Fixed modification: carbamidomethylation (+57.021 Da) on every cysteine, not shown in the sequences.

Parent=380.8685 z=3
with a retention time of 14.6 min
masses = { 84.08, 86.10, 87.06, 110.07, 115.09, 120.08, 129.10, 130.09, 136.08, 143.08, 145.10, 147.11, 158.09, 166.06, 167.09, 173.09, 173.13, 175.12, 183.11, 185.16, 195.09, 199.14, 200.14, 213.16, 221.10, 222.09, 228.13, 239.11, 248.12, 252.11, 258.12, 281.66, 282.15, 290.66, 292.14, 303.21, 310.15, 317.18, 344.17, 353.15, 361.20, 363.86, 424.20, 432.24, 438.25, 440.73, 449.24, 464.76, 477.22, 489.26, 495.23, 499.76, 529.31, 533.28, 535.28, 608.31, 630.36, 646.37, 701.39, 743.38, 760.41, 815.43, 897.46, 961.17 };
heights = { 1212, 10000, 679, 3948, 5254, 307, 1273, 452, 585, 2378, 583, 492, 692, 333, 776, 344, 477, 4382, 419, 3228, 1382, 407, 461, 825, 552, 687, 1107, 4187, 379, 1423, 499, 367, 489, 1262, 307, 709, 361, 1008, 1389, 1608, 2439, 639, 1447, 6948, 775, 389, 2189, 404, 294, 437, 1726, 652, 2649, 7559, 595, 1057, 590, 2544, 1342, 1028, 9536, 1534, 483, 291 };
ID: AATHNITAWR
Est. probability: 0.99
Modifications: none
Elemental formula: C50H77N17O14
Calculated monoisotopic mass: 1139.5836 Da
Share of listed intensity explained: 75%
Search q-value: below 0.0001
Protein match: RWD domain-containing protein (SMACR_06585, A0A8S8ZZ48)
Protein positions: 200-209
Marked peaks:
175.12  y1 +R
361.20  y2 +W
432.24  y3 +A
533.28  y4 +T
646.37  y5 +I
760.41  y6 +N
897.46  y7 +H
449.24  y7++
499.76  y8++ +T
535.28  y9++ +A
143.08  b2 +AA
495.23  b5 +THN
248.12  b5++
608.31  b6 +I
158.09  y1-NH3
344.17  y2-NH3
743.38  y6-NH3
440.73  y7-NH3++
477.22  b5-H2O
239.11  b5-H2O++
115.09  a2
145.10  AT-CO internal
173.09  AT internal
200.14  NI-CO internal
228.13  NI internal
252.11  HN internal
258.12  AW internal
292.14  ATH-H2O internal
310.15  ATH internal
353.15  THN internal
424.20  ATHN internal
86.10  imm(L/I)
87.06  imm(N)
110.07  imm(H)

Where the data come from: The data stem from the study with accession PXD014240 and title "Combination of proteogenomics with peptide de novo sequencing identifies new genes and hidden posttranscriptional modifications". Sample: Sordaria macrospora. Sample details: strain: R19027 (wild type); genotype: wild type; genome: PRJNA391581; material: mycelium; time: 7 days; medium: BMM liquid medium; method: trypsin digestion, pH 8. Protease used: trypsin.